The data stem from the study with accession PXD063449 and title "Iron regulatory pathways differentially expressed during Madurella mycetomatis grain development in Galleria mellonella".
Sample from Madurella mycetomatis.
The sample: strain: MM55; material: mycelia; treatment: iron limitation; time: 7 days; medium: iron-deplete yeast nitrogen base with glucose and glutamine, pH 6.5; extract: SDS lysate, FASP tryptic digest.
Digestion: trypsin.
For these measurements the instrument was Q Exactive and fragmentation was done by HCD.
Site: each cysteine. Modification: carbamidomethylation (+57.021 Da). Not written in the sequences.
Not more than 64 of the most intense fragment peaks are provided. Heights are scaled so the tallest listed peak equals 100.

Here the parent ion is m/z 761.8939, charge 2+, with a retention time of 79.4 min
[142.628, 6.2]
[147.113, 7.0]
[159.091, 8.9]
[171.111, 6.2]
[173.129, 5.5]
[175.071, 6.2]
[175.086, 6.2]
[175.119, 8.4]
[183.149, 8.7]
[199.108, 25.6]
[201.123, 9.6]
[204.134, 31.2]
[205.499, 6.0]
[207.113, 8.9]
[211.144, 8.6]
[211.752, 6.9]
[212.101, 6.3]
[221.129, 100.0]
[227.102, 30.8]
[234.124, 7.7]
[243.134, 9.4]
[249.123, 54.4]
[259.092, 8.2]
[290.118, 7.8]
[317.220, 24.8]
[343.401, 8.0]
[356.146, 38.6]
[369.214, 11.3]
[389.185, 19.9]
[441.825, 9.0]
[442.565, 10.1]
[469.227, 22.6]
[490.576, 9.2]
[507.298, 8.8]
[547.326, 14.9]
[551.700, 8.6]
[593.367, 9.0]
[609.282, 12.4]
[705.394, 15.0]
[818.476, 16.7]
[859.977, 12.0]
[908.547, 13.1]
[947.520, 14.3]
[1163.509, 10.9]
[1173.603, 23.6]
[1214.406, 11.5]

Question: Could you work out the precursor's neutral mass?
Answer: Applying (m/z − 1.00728) × 2 yields 1521.773 Da.

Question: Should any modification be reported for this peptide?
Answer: No, there is none to report.

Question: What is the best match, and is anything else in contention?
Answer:
1) TFTPEEISAMVLGK (prob. 99%)

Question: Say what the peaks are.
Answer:
* 147.113 = y1
* 171.111 = LG internal
* 173.129 = IS-28 internal
* 199.108 = TP internal
* 201.123 = IS internal
* 204.134 = y2
* 221.129 = a2
* 227.102 = PE internal
* 243.134 = EI internal
* 249.123 = b2
* 259.092 = EE internal
* 290.118 = SAM internal
* 317.220 = y3
* 356.146 = PEE internal
* 389.185 = SAMV internal
* 469.227 = PEEI internal
* 547.326 = y5
* 705.394 = y7
* 818.476 = y8
* 947.520 = y9

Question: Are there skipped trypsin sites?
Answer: No.